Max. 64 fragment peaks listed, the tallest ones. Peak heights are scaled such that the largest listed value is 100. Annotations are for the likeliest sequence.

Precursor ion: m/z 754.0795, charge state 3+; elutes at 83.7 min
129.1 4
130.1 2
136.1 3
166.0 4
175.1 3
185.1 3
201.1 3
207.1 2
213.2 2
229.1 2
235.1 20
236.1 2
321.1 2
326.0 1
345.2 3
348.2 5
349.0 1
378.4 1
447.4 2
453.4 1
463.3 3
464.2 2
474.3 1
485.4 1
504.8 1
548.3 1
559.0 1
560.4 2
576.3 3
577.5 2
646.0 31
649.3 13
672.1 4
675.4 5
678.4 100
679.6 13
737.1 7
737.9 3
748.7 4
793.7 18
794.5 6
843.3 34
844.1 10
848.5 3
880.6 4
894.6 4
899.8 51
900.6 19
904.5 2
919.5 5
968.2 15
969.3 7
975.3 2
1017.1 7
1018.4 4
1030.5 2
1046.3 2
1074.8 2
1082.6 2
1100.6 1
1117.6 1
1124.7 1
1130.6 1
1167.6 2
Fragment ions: 175.1 = y1; 345.2 = y3; 737.1 = y13(2+); 793.7 = y14(2+); 843.3 = y15(2+); 899.8 = y16(2+); 968.2 = y17(2+); 646.0 = y17(3+); 678.4 = y18(3+); 229.1 = b2; 463.3 = b4; 576.3 = b5; 675.4 = b6; 201.1 = a2
Candidates: {"LDPHLVLDQLRCNGVLEGIR": "confident"}
Modified residues: none
Intensity explained: 59%
Backbone bonds with an ion: 8 of 19
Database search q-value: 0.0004
Measured neutral mass: 2259.217 Da
Stretches of unproven order: L1-D2, D8-E17, G18-I19

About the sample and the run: Sample species: Mus musculus. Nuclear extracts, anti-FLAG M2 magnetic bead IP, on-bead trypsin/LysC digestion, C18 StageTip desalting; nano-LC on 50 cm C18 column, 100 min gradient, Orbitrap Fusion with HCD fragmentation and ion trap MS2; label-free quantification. Conditions of this sample: strain: TX1072 female embryonic stem cell line or derived clone; material: embryonic stem cell nuclear extract; extract: anti-FLAG immunoprecipitation, on-bead digest. Proteins were cut into peptides with trypsin. Tandem mass spectra were obtained on Orbitrap Fusion by means of HCD fragmentation. MS2 resolution: low (0.5 m/z tolerance).